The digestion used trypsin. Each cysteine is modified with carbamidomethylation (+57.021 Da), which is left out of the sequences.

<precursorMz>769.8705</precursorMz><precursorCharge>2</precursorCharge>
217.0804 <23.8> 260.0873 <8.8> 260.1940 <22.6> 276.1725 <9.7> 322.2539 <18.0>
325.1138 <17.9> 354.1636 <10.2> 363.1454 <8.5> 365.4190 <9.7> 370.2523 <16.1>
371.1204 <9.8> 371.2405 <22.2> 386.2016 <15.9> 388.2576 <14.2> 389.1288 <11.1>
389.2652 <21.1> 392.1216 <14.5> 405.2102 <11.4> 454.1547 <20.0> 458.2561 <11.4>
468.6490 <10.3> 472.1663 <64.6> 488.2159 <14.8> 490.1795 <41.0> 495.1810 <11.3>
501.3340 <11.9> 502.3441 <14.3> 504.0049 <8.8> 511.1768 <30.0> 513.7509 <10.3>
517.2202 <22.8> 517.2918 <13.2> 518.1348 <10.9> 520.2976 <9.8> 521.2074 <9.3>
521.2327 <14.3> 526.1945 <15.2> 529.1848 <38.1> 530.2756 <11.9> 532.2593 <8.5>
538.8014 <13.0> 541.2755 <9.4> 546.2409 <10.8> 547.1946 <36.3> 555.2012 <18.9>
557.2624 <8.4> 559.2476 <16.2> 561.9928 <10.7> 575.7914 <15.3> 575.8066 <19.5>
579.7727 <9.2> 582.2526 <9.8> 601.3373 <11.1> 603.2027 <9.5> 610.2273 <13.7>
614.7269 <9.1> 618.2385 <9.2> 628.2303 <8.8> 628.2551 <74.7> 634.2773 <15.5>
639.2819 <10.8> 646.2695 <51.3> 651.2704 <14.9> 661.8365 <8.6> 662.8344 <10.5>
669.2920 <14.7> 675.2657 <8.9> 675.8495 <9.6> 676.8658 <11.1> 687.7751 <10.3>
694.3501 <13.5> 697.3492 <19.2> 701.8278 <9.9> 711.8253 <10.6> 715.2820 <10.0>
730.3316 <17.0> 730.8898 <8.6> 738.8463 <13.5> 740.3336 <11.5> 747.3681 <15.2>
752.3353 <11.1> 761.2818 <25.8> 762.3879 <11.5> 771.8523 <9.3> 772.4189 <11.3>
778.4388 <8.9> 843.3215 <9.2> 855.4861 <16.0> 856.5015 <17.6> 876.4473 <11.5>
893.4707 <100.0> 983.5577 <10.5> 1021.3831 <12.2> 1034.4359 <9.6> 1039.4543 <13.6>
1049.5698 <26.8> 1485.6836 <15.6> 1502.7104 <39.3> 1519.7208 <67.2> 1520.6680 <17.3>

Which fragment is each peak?
  217.0804 b2
  260.0873 int. SGD
  260.1940 y2
  371.1204 b4-H2O
  388.2576 y3
  389.1288 b4
  405.2102 int. YLQ
  472.1663 b5-H2O
  490.1795 b5
  501.3340 y4
  529.1848 b6-H2O
  547.1946 b6
  575.8066 y10 2+
  628.2551 b7-H2O
  646.2695 b7
  661.8365 y12 2+
  761.2818 b8
  778.4388 y6
  876.4473 y7-NH3
  893.4707 y7
  1021.3831 b10-NH3
  1049.5698 y9

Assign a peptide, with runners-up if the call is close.
ESGDTGVDNYLQIK - very strong, 99%

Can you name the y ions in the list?
y2, y3, y4, y6, y7, y9, y10 and y12.

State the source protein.
Aldehyde dehydrogenase [NAD(P)+] 2 (ALD3, P54114), residues 483 to 496.

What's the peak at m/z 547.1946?
m/z 547.1946 corresponds to b6, i.e. the first 6 residues (ESGDTG), charge 1+.